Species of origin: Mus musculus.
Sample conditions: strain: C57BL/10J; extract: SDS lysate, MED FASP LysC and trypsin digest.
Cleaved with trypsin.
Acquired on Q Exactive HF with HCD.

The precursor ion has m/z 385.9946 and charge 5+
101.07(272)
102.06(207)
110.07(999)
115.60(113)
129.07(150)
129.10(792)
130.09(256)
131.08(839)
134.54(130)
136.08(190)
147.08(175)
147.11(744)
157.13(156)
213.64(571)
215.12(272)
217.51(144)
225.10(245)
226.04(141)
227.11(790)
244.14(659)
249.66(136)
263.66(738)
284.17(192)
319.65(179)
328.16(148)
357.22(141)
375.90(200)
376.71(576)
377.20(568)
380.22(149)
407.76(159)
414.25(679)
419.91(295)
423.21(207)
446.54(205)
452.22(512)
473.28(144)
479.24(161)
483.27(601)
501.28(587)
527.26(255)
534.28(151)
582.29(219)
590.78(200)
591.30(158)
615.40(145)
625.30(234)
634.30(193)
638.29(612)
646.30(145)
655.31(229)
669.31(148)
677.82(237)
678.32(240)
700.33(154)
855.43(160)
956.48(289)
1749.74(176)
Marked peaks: y1 +K at 147.11 | y2 +H at 284.17 | y4 +EN at 527.26 | y5 +Q at 655.31 | y5^2 at 328.16 | y7 +SI at 855.43 | y8 +T at 956.48 | y10^2 +SH at 590.78 | y11^2 +S at 634.30 | y11^3 at 423.21 | y12^2 +S at 677.82 | y12^3 at 452.22 | b2 +SR at 244.14 | b3 +L at 357.22 | b4 +G at 414.25 | b5 +S at 501.28 | y1-18 at 129.10 | y1-17 at 130.09 | y5-17 at 638.29 | y5-17^2 at 319.65 | y11-18^2 at 625.30 | y12-17^2 at 669.31 | b2-17 at 227.11 | b5-18 at 483.27 | a5 at 473.28 | internal SH at 225.10 | imm(Q) at 101.07 | imm(E) at 102.06 | imm(H) at 110.07 | y12^2+i at 678.32
ID: SRLGSASSSHTSIQENHK
Posterior probability: 0.99
Modified residues: none; Elemental formula: C77H128N28O30; Observed mass: 1924.937 Da; Cleavage: one end was not made by the enzyme; Order not fixed by the main ion series: S1-R2, S9-H10, S12-I13, E15-N16